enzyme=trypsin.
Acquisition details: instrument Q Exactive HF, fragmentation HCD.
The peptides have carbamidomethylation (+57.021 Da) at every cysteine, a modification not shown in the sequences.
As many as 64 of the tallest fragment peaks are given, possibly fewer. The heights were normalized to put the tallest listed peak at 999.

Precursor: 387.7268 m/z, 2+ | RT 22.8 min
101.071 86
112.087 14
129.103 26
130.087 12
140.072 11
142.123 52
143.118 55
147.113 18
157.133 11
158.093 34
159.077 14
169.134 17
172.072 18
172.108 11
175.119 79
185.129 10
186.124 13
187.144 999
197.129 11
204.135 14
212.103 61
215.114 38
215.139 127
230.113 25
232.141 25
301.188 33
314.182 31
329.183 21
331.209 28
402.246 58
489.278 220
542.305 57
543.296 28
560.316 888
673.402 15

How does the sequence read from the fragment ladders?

The 2+ precursor at m/z 387.7268 corresponds to a neutral mass of 773.439 Da.

From the C-terminus, the y series, with water plus one proton (19.018) as its origin:
y1 175.119: +156.101 = R
y2 232.141: +57.022 = G
y3 331.209: +99.068 = V
y4 402.246: +71.037 = A
y5 489.278: +87.032 = S
y6 560.316: +71.038 = A
y7 673.402: +113.086 = L/I
Step from the last y ion to MH+: 101.04 = T

matched_peptide = TIASAVGR; calculated_mass = 773.440 Da. The steps do not tell L from I, so the letters chosen there are not shown by the ladders.

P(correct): 0.99
Peak assignments: 112.087 [imm(R-NH3)] | 157.133 [internal-IA-CO] | 158.093 [y1-NH3] | 159.077 [internal-AS] | 175.119 [y1] | 185.129 [internal-IA] | 187.144 [a2] | 197.129 [b2-H2O] | 212.103 [internal-ASA-H2O] | 215.114 [y2-NH3] | 215.139 [b2] | 230.113 [internal-ASA] | 232.141 [y2] | 314.182 [y3-NH3] | 329.183 [internal-ASAV] | 331.209 [y3] | 402.246 [y4] | 489.278 [y5] | 542.305 [y6-H2O] | 560.316 [y6] | 673.402 [y7]